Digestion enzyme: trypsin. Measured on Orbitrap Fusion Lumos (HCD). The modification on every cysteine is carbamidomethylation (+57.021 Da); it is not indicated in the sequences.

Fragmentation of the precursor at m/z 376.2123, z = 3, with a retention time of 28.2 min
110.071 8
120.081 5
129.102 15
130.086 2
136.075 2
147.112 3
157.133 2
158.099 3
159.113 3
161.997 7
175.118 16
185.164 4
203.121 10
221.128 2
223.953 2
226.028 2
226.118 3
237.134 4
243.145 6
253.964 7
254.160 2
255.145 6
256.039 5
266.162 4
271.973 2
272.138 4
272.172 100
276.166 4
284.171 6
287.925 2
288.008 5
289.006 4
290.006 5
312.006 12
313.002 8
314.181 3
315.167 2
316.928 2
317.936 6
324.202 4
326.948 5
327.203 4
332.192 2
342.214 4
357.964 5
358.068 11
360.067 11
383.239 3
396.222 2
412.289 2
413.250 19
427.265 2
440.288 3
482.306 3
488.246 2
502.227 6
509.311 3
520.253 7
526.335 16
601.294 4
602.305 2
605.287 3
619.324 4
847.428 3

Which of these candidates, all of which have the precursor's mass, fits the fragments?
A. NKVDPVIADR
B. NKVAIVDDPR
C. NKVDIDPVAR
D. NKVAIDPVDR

It is B, NKVAIVDDPR. Matched b and y ions: 3 for A, 8 for B, 3 for C and 6 for D.

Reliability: 0.99
Annotation: y1 = 175.118; b2-NH3 = 226.118; b2 = 243.145; y2-H2O = 254.160; y2-NH3 = 255.145; y2 = 272.172; b3-H2O = 324.202; b3 = 342.214; b4-NH3 = 396.222; KVAI internal = 412.289; b4 = 413.250; y4 = 502.227; b5-NH3 = 509.311; b5 = 526.335; y5 = 601.294